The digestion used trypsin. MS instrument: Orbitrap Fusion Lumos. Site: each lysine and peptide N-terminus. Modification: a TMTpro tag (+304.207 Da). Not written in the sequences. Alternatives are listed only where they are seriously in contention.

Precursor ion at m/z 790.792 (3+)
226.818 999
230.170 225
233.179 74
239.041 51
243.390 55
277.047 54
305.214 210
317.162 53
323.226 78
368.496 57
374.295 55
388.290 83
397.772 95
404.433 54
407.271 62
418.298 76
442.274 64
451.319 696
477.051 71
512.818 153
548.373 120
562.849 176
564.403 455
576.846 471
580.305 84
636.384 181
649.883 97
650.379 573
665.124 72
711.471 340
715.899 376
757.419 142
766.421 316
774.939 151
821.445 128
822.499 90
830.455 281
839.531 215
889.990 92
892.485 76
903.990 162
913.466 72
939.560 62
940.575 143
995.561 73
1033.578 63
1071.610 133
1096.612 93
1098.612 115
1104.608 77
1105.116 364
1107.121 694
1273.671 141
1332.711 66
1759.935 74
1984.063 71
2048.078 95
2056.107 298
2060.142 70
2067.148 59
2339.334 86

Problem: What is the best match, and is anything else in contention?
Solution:
1. GKTEQFMTQFLK: 99%

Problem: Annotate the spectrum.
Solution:
mz,ion
451.319,y1
564.403,y2
711.471,y3
839.531,y4
940.575,y5
1071.610,y6
397.772,b2++
512.818,b4++
576.846,b5++
650.379,b6++
715.899,b7++
766.421,b8++
830.455,b9++
903.990,b10++
822.499,y4-NH3
757.419,b8-H2O++
821.445,b9-H2O++
305.214,cleaved tag